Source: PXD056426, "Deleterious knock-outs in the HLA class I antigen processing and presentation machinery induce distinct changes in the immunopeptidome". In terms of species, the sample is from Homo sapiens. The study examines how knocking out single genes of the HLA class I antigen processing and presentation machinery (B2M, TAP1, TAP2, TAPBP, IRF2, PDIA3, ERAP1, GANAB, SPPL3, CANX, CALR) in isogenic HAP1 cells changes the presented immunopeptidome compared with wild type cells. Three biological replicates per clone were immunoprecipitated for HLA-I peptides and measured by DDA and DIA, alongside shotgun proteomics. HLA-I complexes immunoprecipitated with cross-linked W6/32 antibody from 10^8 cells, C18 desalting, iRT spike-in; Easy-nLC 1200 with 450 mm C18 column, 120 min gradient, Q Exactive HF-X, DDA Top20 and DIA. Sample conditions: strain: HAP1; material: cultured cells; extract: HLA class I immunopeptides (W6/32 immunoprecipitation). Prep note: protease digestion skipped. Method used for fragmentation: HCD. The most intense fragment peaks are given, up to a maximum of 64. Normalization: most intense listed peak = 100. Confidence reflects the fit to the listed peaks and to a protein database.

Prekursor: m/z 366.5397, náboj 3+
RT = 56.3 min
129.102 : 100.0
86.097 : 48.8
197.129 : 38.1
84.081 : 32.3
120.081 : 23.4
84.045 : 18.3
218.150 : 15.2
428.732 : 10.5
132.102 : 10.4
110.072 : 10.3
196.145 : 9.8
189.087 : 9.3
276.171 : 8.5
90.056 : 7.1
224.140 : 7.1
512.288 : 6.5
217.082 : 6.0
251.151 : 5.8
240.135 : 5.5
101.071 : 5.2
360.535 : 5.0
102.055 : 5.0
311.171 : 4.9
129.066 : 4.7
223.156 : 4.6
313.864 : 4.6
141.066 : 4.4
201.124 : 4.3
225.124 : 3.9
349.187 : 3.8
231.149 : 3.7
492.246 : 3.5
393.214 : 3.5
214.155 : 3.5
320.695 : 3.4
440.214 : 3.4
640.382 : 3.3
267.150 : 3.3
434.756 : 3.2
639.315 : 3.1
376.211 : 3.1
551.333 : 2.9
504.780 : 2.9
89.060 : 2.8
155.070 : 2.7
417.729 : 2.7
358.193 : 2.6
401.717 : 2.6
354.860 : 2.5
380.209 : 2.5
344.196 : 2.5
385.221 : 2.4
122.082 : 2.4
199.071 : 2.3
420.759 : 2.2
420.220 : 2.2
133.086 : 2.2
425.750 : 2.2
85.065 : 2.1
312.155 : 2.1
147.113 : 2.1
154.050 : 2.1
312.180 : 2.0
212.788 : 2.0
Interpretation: QLSEKFFKA, secure
Modifications: none
Theoretical neutral mass: 1096.5917 Da
Share of listed intensity explained: 45%
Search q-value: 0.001
Protein match: DNA topoisomerase 2-beta (TOP2B, Q02880)
Protein's organism: Homo sapiens
Residues whose order the peaks leave open: Q1-L2, S3-E4
Marked peaks:
  84.045 immonium E-H2O
  84.081 immonium K-NH3
  86.097 immonium L/I
  90.056 y1
  101.071 a1
  102.055 immonium E
  120.081 immonium F
  201.124 y2-NH3
  214.155 a2
  218.150 y2
  224.140 b2-H2O
  225.124 b2-NH3
  311.171 b3-H2O
  312.155 b3-NH3
  312.180 y5-NH3(2+)
  320.695 y5(2+)
  358.193 b6-H2O(2+)
  360.535 prec-H2O(3+)
  376.211 y6-H2O(2+)
  420.220 y7-NH3(2+)
  428.732 y7(2+)
  440.214 b4-H2O
  492.246 int(SEKF)
  504.780 b8(2+)
  512.288 y4
  551.333 int(KFFK)
  640.382 y5